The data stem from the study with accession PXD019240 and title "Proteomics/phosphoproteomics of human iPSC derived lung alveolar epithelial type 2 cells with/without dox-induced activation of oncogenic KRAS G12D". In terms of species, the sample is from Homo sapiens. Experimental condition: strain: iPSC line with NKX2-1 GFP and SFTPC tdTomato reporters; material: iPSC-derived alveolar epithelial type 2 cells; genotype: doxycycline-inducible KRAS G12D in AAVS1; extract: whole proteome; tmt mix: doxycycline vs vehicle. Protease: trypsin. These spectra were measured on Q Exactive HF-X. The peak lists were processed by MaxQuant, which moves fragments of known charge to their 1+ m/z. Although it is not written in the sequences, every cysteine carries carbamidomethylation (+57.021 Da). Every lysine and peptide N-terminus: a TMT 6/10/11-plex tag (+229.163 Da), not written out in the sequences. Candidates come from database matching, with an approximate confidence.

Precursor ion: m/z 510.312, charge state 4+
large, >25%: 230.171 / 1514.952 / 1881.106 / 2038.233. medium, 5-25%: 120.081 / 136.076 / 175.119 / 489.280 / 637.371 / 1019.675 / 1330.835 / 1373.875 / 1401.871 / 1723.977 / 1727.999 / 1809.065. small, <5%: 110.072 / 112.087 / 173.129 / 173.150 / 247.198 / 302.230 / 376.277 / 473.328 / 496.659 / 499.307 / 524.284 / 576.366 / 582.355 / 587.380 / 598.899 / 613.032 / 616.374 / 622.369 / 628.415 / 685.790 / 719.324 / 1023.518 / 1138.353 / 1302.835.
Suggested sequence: AKKGEEALFTTR
Conf.: 0.90
PTMs: only the fixed ones
Calculated mass: 2037.2191 Da
Share of listed intensity explained: 54%
Bonds covered: 5 of 11
Protein: Translocation protein SEC62 (SEC62, Q99442)
Position in protein: 64-75
Measured neutral mass: 2037.219 Da
Residues whose order the peaks leave open: A1-K3, G4-E6, F9-T11
Peaks accounted for:
m/z 175.119: y1
m/z 524.284: y4
m/z 637.371: y5
m/z 1023.518: y9
m/z 1330.835: b6
m/z 1401.871: b7
m/z 1514.952: b8
m/z 1302.835: a6
m/z 1373.875: a7
m/z 2038.233: p
m/z 112.087: imm. R-NH3
m/z 120.081: imm. F
m/z 230.171: whole tag